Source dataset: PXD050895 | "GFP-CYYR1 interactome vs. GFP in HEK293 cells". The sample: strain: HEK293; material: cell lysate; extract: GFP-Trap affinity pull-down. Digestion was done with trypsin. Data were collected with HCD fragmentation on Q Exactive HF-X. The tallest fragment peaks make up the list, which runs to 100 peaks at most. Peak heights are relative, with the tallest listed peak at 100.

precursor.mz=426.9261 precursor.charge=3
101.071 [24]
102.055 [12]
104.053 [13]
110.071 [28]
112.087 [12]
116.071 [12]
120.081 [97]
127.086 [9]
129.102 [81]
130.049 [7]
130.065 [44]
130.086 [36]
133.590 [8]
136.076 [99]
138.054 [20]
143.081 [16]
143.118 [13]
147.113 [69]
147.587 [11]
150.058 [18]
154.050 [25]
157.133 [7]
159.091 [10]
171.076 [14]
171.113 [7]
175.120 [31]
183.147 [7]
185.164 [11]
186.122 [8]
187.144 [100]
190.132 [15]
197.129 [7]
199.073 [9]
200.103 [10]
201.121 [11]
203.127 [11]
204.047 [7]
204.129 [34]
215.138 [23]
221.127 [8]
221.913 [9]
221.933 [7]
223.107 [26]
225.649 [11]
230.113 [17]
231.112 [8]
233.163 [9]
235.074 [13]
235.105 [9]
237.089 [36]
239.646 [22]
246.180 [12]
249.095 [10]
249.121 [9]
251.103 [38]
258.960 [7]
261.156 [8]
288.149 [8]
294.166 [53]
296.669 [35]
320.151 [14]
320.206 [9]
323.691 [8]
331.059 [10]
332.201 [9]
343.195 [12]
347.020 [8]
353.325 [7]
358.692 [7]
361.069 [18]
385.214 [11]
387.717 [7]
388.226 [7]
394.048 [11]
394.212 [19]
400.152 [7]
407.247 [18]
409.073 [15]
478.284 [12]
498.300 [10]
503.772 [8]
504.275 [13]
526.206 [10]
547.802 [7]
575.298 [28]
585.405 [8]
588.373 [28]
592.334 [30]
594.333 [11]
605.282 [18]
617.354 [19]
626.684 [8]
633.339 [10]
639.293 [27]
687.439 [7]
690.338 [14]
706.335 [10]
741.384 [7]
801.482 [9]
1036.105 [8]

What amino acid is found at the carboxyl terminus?
Lysine (K)

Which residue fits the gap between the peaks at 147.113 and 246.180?
Spacing 99.067 -> valine (V), residue mass 99.068.

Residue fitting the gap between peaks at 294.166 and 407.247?
Spacing 113.081 -> leucine or isoleucine (L/I), residue mass 113.084.

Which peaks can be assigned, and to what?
[(147.113, "y(1)+ +K"), (246.180, "y(2)+ +V"), (588.373, "y(5)+ +TQL"), (687.439, "y(6)+ +V"), (801.482, "y(7)+ +N"), (294.166, "b(2)+ +RH"), (147.587, "b(2)++"), (407.247, "b(3)+ +L"), (204.129, "b(3)++"), (478.284, "b(4)+ +A"), (239.646, "b(4)++"), (592.334, "b(5)+ +N"), (296.669, "b(5)++"), (129.102, "y(1)-H2O+"), (130.086, "y(1)-NH3+"), (575.298, "b(5)-NH3+"), (387.717, "b(7)-H2O++"), (343.195, "int(TQL)"), (101.071, "imm. Q"), (110.071, "imm. H"), (112.087, "imm. R-NH3")]

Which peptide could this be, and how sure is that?
RHLANVTQLVK
Est. probability: 99%

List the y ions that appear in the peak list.
y1, y2, y5, y6 and y7.

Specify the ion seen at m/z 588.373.
Ion y(5)+ is the peak at m/z 588.373: the last 5 residues (TQLVK), charge 1+.

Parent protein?
Zinc finger protein RFP (TRIM27, P14373), residues 69 to 79.

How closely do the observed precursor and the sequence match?
Against the calculated m/z of 426.9262, the error is -0.3 ppm.